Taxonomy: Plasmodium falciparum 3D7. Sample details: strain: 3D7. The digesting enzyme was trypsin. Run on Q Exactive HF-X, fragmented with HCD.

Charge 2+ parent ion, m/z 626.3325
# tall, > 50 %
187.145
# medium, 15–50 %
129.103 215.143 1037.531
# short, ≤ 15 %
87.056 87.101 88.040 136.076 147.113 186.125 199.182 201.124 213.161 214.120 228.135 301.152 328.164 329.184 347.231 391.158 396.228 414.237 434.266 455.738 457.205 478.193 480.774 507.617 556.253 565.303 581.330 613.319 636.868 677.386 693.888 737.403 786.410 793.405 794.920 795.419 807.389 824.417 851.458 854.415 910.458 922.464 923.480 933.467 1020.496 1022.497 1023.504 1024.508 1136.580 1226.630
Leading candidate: TINVNEFSSIK, 0.99
Molecular formula: C55H90N14O19; Precursor error: -0.2 ppm; Bonds covered: 7 of 10; From protein: DNA topoisomerase 2 (PF3D7_1433500, Q8ILC8); Neutral mass: 1250.650 Da
Assignments:
87.06: immonium N
129.10: y(1)-H2O
147.11: y(1)
186.13: internal NV-CO
187.15: a(2)
201.12: internal SI
214.12: internal NV
215.14: b(2)
228.14: internal IN
328.16: internal NVN
329.18: b(3)
347.23: y(3)
434.27: y(4)
457.21: internal NVNE
478.19: internal NEFS
581.33: y(5)
807.39: y(7)-NH3
824.42: y(7)
923.48: y(8)
1020.50: y(9)-NH3
1037.53: y(9)